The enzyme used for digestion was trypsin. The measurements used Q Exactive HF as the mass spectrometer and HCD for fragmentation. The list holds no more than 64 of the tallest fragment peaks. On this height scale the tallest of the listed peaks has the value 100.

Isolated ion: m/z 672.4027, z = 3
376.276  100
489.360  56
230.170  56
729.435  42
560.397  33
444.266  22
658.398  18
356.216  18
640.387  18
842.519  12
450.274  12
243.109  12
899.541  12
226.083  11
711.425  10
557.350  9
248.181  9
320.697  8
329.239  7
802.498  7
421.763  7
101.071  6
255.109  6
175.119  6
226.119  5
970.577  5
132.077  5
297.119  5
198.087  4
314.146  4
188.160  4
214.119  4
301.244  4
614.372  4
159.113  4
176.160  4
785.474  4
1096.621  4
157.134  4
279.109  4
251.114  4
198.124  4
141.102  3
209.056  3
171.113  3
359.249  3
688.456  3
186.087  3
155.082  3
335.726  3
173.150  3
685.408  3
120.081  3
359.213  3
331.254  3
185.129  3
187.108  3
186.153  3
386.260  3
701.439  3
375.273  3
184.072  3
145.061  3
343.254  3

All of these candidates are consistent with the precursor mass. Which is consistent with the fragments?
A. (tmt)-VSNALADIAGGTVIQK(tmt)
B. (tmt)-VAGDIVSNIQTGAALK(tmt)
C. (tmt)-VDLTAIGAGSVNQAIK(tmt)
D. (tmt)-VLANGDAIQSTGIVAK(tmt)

Choice C, (tmt)-VDLTAIGAGSVNQAIK(tmt).

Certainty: 99%
Annotation:
| m/z | ion |
|---|---|
| 376.276 | y1 |
| 489.360 | y2 |
| 560.397 | y3 |
| 688.456 | y4 |
| 802.498 | y5 |
| 329.239 | b1 |
| 444.266 | b2 |
| 557.350 | b3 |
| 658.398 | b4 |
| 729.435 | b5 |
| 842.519 | b6 |
| 899.541 | b7 |
| 970.577 | b8 |
| 359.249 | y1-NH3 |
| 785.474 | y5-NH3 |
| 640.387 | b4-H2O |
| 711.425 | b5-H2O |
| 1096.621 | b10-H2O |
| 301.244 | a1 |
| 701.439 | a5 |
| 145.061 | internal-GS |
| 157.134 | internal-AI-CO |
| 159.113 | internal-SV-CO |
| 171.113 | internal-IG |
| 185.129 | internal-AI |
| 186.087 | internal-GAG |
| 187.108 | internal-SV |
| 214.119 | internal-VN |
| 243.109 | internal-NQ |
| 314.146 | internal-NQA |
| 101.071 | imm(Q) |
| 230.170 | cleaved tag |